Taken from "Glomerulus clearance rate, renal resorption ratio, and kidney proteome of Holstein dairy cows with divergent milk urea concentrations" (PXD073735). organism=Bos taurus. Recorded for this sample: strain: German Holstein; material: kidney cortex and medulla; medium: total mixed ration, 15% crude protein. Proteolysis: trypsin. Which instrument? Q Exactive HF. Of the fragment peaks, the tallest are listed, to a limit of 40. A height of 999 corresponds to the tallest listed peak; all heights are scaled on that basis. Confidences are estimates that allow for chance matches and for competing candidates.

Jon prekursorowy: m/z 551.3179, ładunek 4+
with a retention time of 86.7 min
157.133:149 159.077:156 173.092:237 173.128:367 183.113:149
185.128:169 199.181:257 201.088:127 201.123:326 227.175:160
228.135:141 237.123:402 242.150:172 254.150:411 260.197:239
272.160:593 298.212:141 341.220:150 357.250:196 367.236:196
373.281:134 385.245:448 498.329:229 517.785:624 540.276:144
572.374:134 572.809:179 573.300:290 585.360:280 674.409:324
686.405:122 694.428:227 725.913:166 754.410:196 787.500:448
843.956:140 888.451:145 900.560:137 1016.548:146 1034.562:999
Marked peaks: y2 at 260.197, y3 at 373.281, y5 at 585.360, y6 at 686.405, y10 at 1034.562, y10++ at 517.785, b2 at 201.123, b3 at 272.160, b4 at 385.245, b5 at 498.329, y10-H2O at 1016.548, y11-H2O++ at 572.809, y11-NH3++ at 573.300, y17-H2O++ at 843.956, b2-H2O at 183.113, b3-H2O at 254.150, b4-H2O at 367.236, a2 at 173.128, a4 at 357.250, internal AL-CO at 157.133, internal SA at 159.077, internal TA at 173.092, internal AL at 185.128, internal LI-CO at 199.181, internal LI at 227.175, internal LQ at 242.150, internal ALI at 298.212
What it could be:
* LSALILGTASLQPGGHTPDILK (confidence 0.90)
Molecular formula: C99H168N26O30
Theoretical neutral mass: 2201.2420 Da
Error: +0.2 ppm
Explained intensity: 73%
Bonds covered: 9 of 21
Protein: Solute carrier family 34 member 3 (SLC34A3, G3MXY5)
Residues: 219-240
Residues whose order the peaks leave open: L1-S2, L6-Q12, P13-H16, P18-D19, L21-K22